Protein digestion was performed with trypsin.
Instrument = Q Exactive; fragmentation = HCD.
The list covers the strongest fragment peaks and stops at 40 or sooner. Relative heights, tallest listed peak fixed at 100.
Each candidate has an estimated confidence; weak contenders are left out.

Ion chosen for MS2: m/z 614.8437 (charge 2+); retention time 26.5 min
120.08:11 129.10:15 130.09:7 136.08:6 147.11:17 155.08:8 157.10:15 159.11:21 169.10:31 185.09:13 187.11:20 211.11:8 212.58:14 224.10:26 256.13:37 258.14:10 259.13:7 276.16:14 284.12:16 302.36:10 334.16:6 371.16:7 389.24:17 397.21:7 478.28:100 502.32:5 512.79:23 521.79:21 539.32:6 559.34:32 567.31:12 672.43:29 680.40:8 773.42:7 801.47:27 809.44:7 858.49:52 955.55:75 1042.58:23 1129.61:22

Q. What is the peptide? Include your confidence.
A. VSSPGELGIIEK
Estimated confidence: confident

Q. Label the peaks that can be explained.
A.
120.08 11 unassigned
129.10 15 y1-H2O
130.09 7 y1-NH3
136.08 6 unassigned
147.11 17 y1
155.08 8 internal PG
157.10 15 internal SP-CO
159.11 21 a2
169.10 31 b2-H2O
185.09 13 internal SP
187.11 20 b2
211.11 8 unassigned
212.58 14 unassigned
224.10 26 unassigned
256.13 37 b3-H2O
258.14 10 y2-H2O
259.13 7 y2-NH3
276.16 14 y2
284.12 16 internal PGE
302.36 10 unassigned
334.16 6 unassigned
371.16 7 internal SPGE
389.24 17 y3
397.21 7 internal PGEL
478.28 100 y9 2+
502.32 5 y4
512.79 23 y10-H2O 2+
521.79 21 y10 2+
539.32 6 unassigned
559.34 32 y5
567.31 12 internal PGELGI
672.43 29 y6
680.40 8 unassigned
773.42 7 unassigned
801.47 27 y7
809.44 7 unassigned
858.49 52 y8
955.55 75 y9
1042.58 23 y10
1129.61 22 y11

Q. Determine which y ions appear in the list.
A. y1, y2, y3, y4, y5, y6, y7, y8, y9, y10 and y11.

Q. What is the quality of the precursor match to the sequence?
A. Using the theoretical m/z of 614.8428, one obtains an error of +1.4 ppm.